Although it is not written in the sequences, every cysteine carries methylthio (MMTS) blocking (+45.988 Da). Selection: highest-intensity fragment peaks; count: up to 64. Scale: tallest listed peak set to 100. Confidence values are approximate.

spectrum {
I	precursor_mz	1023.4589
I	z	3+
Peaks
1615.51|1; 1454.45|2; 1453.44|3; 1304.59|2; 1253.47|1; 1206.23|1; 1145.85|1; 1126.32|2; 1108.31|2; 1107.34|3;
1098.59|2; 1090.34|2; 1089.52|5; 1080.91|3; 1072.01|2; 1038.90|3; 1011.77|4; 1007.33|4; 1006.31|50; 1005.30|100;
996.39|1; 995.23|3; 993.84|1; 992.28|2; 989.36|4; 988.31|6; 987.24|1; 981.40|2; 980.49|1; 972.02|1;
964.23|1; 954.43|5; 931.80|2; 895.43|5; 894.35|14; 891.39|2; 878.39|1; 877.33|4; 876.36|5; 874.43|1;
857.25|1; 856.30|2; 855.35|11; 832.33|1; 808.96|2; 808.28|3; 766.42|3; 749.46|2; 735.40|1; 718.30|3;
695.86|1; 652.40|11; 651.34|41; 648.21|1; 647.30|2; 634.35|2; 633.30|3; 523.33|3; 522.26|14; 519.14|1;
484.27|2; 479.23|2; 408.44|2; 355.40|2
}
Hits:
1. SSNSSNNSITSSSSISSSNNTAVSSSSSESGK 0.90
Modified residues: none | Theoretical neutral mass: 3067.3297 Da | Mass error: +8.2 ppm | Share of listed intensity explained: 8% | Species: Bemisia tabaci | Measured neutral mass: 3067.355 Da | Residues the ladder does not order: S1-I9, S11-I15, S16-A22, S24-K32
Ion assignments: 808.28 y17++, 855.35 y9+, 856.30 y9+ M+1, 954.43 y10+, 1038.90 y22++, 1089.52 y23++, 1098.59 b23-H2O++

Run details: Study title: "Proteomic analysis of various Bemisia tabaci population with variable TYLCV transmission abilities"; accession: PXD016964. The sample was sourced from Bemisia tabaci. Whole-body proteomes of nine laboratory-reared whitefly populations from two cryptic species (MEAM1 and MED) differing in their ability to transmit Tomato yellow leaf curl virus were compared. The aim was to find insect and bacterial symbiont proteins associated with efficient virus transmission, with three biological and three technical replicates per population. Enzyme: trypsin. MS used: LTQ Orbitrap Velos. MS2 resolution: low (0.5 m/z tolerance).